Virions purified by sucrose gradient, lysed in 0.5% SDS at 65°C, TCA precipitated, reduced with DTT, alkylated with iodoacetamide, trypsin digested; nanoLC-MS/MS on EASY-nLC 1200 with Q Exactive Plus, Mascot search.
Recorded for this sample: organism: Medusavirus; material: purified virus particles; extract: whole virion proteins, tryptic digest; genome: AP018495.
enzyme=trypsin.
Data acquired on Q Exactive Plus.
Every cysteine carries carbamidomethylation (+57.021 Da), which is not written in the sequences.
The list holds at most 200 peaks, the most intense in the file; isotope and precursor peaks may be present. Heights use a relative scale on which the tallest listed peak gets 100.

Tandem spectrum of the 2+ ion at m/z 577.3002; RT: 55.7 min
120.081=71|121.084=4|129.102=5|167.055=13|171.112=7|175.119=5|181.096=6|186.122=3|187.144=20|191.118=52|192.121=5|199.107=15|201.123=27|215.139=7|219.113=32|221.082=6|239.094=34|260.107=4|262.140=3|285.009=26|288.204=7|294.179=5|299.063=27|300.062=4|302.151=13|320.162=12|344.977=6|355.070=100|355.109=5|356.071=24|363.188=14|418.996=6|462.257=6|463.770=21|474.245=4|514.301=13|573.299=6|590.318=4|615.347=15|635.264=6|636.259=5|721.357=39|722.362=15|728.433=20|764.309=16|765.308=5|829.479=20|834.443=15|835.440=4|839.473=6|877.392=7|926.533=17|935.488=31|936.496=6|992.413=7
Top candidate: AFTLMQVTDK
Confidence: 99%
Mods: none | Formula: C51H84N12O16S | Calculated monoisotopic mass: 1152.5849 Da | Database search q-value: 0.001 | Order taken from the database: A1-F2, D9-K10
Assignments: 120.081 immonium F; 191.118 a2; 721.357 y6; 219.113 b2; 935.488 y8; 834.443 y7; 722.362 y6+i; 363.188 y3; 302.151 b3-H2O; 320.162 b3; 462.257 y4; 936.496 y8+i; 192.121 a2+i; 129.102 y1-H2O; 590.318 y5; 835.440 y7+i; 121.084 immonium F+i; 262.140 y2